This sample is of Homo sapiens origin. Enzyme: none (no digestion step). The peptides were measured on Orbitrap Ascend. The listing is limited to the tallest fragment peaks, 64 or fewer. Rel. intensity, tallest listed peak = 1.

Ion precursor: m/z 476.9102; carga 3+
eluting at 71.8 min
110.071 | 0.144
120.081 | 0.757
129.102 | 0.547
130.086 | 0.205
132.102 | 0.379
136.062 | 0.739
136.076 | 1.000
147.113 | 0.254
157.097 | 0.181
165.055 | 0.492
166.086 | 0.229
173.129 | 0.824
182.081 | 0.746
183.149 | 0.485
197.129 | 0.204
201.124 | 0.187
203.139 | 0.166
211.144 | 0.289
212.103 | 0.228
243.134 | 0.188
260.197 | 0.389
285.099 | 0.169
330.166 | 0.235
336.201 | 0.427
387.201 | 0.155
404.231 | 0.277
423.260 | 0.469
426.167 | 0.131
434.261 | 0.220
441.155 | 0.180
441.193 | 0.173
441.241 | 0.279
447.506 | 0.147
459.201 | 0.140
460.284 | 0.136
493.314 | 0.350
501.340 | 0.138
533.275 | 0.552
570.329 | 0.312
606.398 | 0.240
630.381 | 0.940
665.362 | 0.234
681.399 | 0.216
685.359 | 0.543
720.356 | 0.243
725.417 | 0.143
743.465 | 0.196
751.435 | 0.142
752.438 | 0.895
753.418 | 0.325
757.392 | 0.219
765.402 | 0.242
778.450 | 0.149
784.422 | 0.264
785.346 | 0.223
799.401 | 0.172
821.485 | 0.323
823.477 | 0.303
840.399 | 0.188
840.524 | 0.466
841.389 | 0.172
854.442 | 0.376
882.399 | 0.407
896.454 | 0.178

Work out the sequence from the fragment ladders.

Precursor: m/z 476.9102; charge: 3+; neutral mass: 1427.709 Da.

Starting from water plus a proton (19.018), the y series reads from the C-terminus:
y1 147.113: +128.095 = K
y2 260.197: +113.084 = L/I
y3 423.260: +163.063 = Y
y4 570.329: +147.069 = F
y5 685.359: +115.030 = D
y6 799.401: +114.042 = N
y7 896.454: +97.053 = P
Subtract the last y ion from the whole peptide (MH+): 532.26 = residues left unassigned

b series, read from the N-terminus, beginning at a proton (1.007):
b? 404.231: +403.224 = residues left unassigned
b? 533.275: +129.044 = E

That gives <gap 403.224>EPNDFYLK; these steps do not settle the rest. L stands for leucine or isoleucine, which have the same mass.

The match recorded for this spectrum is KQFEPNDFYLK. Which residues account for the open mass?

KQF weighs 403.222, for the gap of 403.224.
The peptide's calculated mass is 1427.709 Da.

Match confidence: very strong
Annotation: y1 at 147.113, y2 at 260.197, y3 at 423.260, y4 at 570.329, y5 at 685.359, y6 at 799.401, y7 at 896.454, b3 at 404.231, b4 at 533.275, y1-H2O at 129.102, y1-NH3 at 130.086, b2-H2O²⁺ at 120.081, b3-NH3 at 387.201, b7-H2O at 841.389, internal-DFY at 426.167, Y immonium at 136.076